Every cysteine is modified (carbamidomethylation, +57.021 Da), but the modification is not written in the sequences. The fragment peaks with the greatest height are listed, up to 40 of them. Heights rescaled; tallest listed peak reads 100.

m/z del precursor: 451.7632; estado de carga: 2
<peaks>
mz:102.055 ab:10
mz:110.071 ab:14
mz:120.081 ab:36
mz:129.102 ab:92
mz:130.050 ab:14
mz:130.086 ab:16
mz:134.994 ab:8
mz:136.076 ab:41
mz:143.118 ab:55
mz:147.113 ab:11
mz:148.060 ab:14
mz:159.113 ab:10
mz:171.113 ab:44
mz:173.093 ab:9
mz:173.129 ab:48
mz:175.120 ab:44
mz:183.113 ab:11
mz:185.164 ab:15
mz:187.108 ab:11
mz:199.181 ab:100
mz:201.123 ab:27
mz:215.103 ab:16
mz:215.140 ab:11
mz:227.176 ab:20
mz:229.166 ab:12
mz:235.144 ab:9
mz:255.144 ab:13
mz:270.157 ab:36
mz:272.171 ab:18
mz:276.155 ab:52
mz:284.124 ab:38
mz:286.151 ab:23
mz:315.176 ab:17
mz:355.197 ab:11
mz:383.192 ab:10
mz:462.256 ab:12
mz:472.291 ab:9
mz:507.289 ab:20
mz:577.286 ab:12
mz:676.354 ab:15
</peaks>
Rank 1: LIVDSVKE
Confidence: 99%
Modifications: none
Molecular formula: C40H71N9O14
Calculated mass: 901.5120 Da
Mass error: -0.2 ppm
Share of listed intensity explained: 25%
Bond coverage: 5 of 7
From protein: Double-strand-break repair protein rad21 homolog (Rad21, Q61550)
Specificity: one end was not made by the enzyme
Peak identities: 102.055 E immonium, 130.050 y1-H2O, 148.060 y1, 199.181 a2, 227.176 b2, 276.155 y2, 462.256 y4, 577.286 y5, 676.354 y6

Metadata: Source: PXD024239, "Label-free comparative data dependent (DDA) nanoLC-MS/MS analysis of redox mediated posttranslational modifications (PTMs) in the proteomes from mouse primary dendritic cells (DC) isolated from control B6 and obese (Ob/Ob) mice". Biological source: Mus musculus. The sample was digested using trypsin. The peptides were measured on Q Exactive HF.